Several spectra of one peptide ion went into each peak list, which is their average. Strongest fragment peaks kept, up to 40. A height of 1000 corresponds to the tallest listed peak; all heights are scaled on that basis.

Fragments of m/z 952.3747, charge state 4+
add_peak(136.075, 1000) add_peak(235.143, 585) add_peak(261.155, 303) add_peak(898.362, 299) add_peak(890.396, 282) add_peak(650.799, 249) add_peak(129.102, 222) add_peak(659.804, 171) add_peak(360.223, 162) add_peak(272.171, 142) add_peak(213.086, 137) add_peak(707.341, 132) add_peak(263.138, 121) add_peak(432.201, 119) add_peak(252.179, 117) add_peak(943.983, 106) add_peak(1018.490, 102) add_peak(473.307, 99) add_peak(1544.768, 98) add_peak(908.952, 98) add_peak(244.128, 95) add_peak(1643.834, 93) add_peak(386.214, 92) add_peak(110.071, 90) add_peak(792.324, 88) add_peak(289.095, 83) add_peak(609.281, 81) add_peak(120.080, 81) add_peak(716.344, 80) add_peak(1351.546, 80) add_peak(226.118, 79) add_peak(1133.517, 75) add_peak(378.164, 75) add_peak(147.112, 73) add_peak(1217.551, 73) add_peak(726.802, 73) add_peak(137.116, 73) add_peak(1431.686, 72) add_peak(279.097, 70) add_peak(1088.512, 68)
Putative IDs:
1. VYDTDDEENHQEFTC(+57.02)QPDMTCDDKGC(+57.02)QLC(+57.02)PR, 0.90
Mods: carbamidomethylation on C15, carbamidomethylation on C26 and carbamidomethylation on C29
Calculated monoisotopic mass: 3805.4695 Da
Share of listed intensity explained: 60%
Source protein: Nitrate/nitrite sensor protein NarX (narX, P0AFA2)
Protein positions: 288-318
Protein's organism: Escherichia coli
Assigned peaks:
m/z 272.171: y2
m/z 432.201: y3
m/z 890.396: y7
m/z 1018.490: y8
m/z 1133.517: y9
m/z 1351.546: y11
m/z 726.802: y12^2
m/z 792.324: y13^2
m/z 898.362: y15^2
m/z 263.138: b2
m/z 378.164: b3
m/z 235.143: a2
m/z 213.086: internal-PD
m/z 226.118: internal-QP
m/z 244.128: internal-DK
m/z 279.097: internal-YD
m/z 289.095: internal-C(+57.02)Q
m/z 110.071: immonium H
m/z 120.080: immonium F
m/z 136.075: immonium Y

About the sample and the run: The sample under study is from Escherichia coli. MS2 fragmentation method: HCD.